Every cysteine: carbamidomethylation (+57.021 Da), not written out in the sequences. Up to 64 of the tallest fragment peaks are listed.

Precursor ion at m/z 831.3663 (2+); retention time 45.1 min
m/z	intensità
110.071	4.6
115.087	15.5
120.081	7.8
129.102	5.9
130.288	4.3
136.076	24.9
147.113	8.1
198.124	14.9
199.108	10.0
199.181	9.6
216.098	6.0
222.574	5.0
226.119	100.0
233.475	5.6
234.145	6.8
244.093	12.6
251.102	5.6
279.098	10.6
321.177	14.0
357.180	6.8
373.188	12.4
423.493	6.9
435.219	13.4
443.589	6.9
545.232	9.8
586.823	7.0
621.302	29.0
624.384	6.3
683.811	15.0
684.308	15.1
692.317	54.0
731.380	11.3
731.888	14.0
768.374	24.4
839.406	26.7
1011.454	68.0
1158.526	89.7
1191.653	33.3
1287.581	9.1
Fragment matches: 147.11 = y1; 234.15 = y2; 321.18 = y3; 435.22 = y4; 621.30 = y5; 768.37 = y6; 839.41 = y7; 1011.45 = y9; 1158.53 = y10; 692.32 = y12++; 279.10 = b2; 129.10 = y1-H2O; 683.81 = y12-NH3++; 251.10 = a2; 198.12 = PQ-CO internal; 226.12 = PQ internal; 244.09 = GDA internal; 373.19 = PQF internal; 120.08 = immonium F; 136.08 = immonium Y; 684.31 = y12-NH3++ isotope
Best hit: YDPQFGDAFWNSSK
Est. probability: 55%
Alternative assignments: YN[Deamidated]PQFGDAFWNSSK (prob. 35%)
The evidence is split between these peptides.

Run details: Sample: Homo sapiens. The proteins had been digested by trypsin. Fragmented by HCD.